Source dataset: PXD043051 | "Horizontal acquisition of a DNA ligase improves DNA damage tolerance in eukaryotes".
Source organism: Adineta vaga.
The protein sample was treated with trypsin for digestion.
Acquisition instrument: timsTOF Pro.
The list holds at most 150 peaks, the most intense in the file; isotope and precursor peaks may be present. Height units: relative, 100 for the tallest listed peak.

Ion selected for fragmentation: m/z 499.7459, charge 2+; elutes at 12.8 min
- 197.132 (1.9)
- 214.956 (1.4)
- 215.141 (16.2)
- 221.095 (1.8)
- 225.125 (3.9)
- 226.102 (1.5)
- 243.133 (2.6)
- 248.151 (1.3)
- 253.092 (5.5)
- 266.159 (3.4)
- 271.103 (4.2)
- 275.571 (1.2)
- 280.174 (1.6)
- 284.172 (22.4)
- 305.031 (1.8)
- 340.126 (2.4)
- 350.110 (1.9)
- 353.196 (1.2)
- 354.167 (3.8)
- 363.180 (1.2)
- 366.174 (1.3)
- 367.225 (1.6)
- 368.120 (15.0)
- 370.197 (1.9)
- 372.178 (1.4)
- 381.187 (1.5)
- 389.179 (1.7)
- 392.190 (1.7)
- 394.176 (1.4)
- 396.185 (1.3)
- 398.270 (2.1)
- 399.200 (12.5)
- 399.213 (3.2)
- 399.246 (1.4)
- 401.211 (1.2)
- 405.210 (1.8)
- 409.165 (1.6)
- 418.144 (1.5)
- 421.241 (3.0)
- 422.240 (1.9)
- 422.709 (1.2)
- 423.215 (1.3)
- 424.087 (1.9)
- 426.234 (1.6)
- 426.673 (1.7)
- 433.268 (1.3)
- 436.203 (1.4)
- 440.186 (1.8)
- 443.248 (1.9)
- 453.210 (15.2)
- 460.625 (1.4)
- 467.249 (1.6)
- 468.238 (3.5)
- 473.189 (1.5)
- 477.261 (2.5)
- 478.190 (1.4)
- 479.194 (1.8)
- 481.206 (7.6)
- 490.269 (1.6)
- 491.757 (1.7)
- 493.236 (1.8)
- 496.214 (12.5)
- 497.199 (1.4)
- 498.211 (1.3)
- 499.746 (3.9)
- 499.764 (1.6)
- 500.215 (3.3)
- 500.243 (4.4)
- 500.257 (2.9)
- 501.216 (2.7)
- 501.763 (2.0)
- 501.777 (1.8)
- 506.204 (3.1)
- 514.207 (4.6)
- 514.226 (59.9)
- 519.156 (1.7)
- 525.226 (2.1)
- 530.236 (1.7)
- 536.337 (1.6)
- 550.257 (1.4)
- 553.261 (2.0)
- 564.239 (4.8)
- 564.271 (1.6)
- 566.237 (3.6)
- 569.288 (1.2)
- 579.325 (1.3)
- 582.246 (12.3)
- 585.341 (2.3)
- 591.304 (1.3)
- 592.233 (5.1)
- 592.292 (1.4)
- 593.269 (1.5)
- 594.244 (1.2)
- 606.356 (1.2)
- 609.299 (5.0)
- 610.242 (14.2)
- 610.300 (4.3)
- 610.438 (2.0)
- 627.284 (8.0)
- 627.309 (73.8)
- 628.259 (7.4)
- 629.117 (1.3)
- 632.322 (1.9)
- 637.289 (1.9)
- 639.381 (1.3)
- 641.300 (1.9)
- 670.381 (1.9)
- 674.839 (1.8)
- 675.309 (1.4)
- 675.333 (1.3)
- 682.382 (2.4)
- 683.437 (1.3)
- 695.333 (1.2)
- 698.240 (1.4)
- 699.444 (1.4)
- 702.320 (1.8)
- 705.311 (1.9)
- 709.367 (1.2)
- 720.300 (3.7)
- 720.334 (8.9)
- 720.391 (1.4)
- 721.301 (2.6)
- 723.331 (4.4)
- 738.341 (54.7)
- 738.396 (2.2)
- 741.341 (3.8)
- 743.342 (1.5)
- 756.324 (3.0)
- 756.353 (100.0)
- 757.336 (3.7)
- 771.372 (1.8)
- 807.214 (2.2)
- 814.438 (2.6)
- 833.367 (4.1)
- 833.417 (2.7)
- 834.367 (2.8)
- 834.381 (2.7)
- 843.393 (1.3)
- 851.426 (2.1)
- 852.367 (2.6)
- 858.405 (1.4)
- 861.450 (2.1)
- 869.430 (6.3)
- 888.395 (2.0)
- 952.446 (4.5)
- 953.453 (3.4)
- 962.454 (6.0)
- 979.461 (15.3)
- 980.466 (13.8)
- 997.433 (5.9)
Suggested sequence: ELEIDDHK
Reliability: near certain, 99%
Could also be: none found
Mods: none | Calculated monoisotopic mass: 997.4716 Da | Share of listed intensity explained: 55% | Cleavages seen: 7 of 7 | Precursor neutral mass: 997.477 Da | Stretches of unproven order: none
Peak annotations:
215.141 → a2+
225.125 → b2-H2O+
243.133 → b2+
253.092 → int DH
266.159 → y2-H2O+
284.172 → y2+
354.167 → b3-H2O+
368.120 → int DDH
372.178 → b3+
381.187 → y3-H2O+
399.200 → y3+
467.249 → b4-H2O+
473.189 → int EIDD
481.206 → int IDDH
496.214 → y4-H2O+
497.199 → y4-NH3+
499.746 → precursor++
500.243 → precursor++ iso1
514.226 → y4+
609.299 → y5-H2O+
627.309 → y5+
738.341 → y6-H2O+
756.353 → y6+
851.426 → y7-H2O+
852.367 → b7+
869.430 → y7+